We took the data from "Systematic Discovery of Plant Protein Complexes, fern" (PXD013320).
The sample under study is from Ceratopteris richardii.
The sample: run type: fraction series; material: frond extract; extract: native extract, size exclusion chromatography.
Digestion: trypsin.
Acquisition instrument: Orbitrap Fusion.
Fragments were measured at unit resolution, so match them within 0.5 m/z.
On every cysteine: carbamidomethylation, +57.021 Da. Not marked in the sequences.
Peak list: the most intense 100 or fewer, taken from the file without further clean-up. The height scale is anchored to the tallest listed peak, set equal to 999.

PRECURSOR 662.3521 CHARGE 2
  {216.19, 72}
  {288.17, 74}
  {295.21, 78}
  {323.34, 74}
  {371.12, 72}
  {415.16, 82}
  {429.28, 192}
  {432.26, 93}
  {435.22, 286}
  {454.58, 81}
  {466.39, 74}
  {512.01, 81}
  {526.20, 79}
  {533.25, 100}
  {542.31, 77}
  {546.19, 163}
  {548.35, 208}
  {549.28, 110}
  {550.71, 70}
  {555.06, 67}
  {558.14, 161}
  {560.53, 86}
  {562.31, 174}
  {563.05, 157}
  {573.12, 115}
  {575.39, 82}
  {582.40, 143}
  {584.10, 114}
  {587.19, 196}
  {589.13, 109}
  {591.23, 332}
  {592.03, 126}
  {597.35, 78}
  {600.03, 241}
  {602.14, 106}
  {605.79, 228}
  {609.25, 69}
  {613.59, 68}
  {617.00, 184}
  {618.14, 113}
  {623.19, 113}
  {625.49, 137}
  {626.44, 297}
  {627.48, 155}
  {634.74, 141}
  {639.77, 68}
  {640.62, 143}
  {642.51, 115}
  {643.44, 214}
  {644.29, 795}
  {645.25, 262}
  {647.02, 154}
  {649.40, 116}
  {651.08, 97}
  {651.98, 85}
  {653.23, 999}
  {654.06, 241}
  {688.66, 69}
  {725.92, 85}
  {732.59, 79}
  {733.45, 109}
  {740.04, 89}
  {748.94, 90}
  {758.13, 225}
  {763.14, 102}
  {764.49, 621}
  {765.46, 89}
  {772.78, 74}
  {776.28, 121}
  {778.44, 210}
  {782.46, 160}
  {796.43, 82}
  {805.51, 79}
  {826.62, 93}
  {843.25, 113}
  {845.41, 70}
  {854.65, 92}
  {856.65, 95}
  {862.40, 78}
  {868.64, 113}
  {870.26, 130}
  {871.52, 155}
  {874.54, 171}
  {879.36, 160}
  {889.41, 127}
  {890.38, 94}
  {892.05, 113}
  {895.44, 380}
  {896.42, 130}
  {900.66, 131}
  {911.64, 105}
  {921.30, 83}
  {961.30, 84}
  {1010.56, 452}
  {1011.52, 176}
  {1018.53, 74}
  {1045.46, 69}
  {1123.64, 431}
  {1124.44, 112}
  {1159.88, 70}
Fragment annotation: y2 at 288.17 | y3 at 435.22 | y4 at 548.35 | y6 at 764.49 | y7 at 895.44 | y8 at 1010.56 | y9 at 1123.64 | y9^2 at 562.31 | b4 at 429.28 | b8 at 889.41 | y5-18^2 at 323.34 | b5-18 at 542.31 | b6-18 at 643.44 | b8-18 at 871.52 | b9-18 at 1018.53 | parent-18^2 at 653.23 | y6 M+1 at 765.46 | y7 M+1 at 896.42 | y8 M+1 at 1011.52 | y9 M+1 at 1124.44
Peptide: LSLDMTDLFIR (confidence 0.99)
Chemical formula: C59H98N14O18S
Calculated mass: 1322.6904 Da
Precursor error: -0.6 ppm
Order not shown by the fragments: L1-S2, T6-D7, I10-R11